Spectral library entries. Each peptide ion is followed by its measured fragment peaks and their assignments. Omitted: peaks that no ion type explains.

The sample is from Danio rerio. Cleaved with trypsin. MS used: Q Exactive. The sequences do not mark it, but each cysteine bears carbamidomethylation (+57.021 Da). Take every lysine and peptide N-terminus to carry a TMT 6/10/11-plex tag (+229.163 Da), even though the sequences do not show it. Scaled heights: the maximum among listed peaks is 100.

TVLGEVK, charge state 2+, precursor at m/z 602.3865
mass=102.055, height=4 = immonium E
mass=230.170, height=100 = intact tag
mass=303.223, height=13 = a1
mass=331.218, height=28 = b1
mass=376.276, height=34 = y1
mass=402.290, height=8 = a2
mass=412.275, height=3 = b2-H2O
mass=430.284, height=18 = b2
mass=475.344, height=12 = y2
mass=543.370, height=10 = b3
mass=600.393, height=7 = b4
mass=604.383, height=3 = y3
mass=661.408, height=14 = y4
mass=701.441, height=6 = a5
mass=729.434, height=16 = b5
mass=774.491, height=11 = y5
mass=828.502, height=5 = b6
mass=873.562, height=6 = y6
P(correct): 99%

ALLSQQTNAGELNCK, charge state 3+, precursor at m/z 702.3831
mass=101.072, height=13 = immonium Q
mass=230.170, height=100 = intact tag
mass=301.208, height=21 = b1
mass=376.276, height=24 = y1
mass=414.293, height=22 = b2
mass=527.375, height=64 = b3
mass=536.307, height=22 = y2
mass=596.397, height=23 = b4-H2O
mass=614.406, height=19 = b4
mass=650.350, height=43 = y3
mass=742.467, height=21 = b5
mass=949.498, height=17 = y6
P(correct): 99%

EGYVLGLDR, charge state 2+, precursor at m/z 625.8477
mass=102.056, height=7 = immonium E
mass=112.087, height=7 = immonium R-NH3
mass=136.076, height=16 = immonium Y
mass=143.118, height=3 = int(LG-CO)
mass=157.108, height=3 = y1-H2O
mass=158.093, height=12 = y1-NH3
mass=171.113, height=3 = int(LG)
mass=175.119, height=81 = y1
mass=230.170, height=100 = intact tag
mass=273.120, height=14 = y2-NH3
mass=320.161, height=6 = int(GYV)
mass=331.218, height=17 = a1
mass=359.213, height=19 = b1
mass=416.235, height=10 = b2
mass=443.226, height=5 = y4-NH3
mass=460.250, height=5 = y4
mass=551.303, height=23 = a3
mass=556.310, height=6 = y5-NH3
mass=573.335, height=7 = y5
mass=579.298, height=51 = b3
mass=650.371, height=11 = a4
mass=678.367, height=35 = b4
mass=791.454, height=11 = b5
mass=848.471, height=21 = b6
mass=892.487, height=19 = y8
P(correct): 99%

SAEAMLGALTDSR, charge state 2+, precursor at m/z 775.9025
mass=230.171, height=91 = intact tag
mass=262.151, height=100 = y2
mass=517.284, height=43 = b3
mass=588.322, height=30 = b4
mass=719.364, height=40 = b5
mass=889.466, height=31 = b7
mass=960.502, height=31 = b8
P(correct): 99%

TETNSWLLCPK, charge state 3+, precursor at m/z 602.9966
mass=133.043, height=7 = immonium C(cam)
mass=159.092, height=59 = immonium W
mass=230.171, height=53 = intact tag
mass=376.276, height=47 = y1
mass=460.262, height=16 = b2
mass=473.330, height=100 = y2
mass=561.308, height=7 = b3
mass=633.363, height=6 = y3
mass=675.354, height=29 = b4
mass=734.390, height=19 = a5
mass=744.366, height=22 = b5-H2O
mass=762.380, height=56 = b5
mass=920.468, height=23 = a6
mass=948.467, height=22 = b6
P(correct): 99%